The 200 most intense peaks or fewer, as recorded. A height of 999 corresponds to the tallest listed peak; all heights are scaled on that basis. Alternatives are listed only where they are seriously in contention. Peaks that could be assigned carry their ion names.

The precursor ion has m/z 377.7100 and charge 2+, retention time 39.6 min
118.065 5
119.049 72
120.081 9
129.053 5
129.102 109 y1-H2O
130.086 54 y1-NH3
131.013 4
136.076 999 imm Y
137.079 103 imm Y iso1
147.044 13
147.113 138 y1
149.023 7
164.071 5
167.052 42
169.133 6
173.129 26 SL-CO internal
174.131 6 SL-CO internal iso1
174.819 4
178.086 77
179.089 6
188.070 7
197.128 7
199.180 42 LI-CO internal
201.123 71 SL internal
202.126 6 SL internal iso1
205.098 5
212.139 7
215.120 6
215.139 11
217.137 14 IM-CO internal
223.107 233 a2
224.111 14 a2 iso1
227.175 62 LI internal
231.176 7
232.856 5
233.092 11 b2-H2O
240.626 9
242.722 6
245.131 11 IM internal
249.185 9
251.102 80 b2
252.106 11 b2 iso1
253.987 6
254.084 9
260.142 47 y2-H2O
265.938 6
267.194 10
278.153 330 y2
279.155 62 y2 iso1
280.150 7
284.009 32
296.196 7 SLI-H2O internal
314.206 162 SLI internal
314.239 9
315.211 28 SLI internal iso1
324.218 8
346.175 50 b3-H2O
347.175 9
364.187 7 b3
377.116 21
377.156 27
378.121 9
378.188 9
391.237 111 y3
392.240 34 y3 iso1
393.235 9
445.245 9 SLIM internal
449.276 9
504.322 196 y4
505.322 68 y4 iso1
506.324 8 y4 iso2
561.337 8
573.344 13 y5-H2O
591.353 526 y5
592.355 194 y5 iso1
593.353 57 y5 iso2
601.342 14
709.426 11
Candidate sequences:
* YSLIMK (prob. 0.65)
* YSLLMK (prob. 0.30)
The sequence fits with Ile and with Leu.

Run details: The specimen is from Homo sapiens. Proteolysis: trypsin. Peptide fragmentation: HCD.